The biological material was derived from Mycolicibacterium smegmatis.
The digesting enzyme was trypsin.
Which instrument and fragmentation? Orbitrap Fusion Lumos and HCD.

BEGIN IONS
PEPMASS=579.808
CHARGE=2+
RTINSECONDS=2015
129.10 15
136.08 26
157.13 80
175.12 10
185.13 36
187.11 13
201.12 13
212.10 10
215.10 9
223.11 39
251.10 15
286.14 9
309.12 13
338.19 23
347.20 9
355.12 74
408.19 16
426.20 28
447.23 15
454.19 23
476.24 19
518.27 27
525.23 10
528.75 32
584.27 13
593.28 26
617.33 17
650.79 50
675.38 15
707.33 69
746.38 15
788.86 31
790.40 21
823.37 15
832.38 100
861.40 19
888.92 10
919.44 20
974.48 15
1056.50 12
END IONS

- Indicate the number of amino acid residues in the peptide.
  Peptide length = 11 residues.

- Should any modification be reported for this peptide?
  No.

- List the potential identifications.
  ALLDEVASGQR
Conf.: firm

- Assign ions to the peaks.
  157.13: a2, 175.12: y1, 185.13: b2, 447.23: y4, 518.27: y5, 617.33: y6, 746.38: y7, 861.40: y8, 974.48: y9

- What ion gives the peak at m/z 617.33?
  That's y6 at m/z 617.33, in other words the last 6 residues (VASGQR), charge 1+.

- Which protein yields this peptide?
  Acyl-CoA dehydrogenase domain protein (MSMEG_6512, A0R6D7), residues 103 to 113.

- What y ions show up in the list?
  y1, y4, y5, y6, y7, y8 and y9.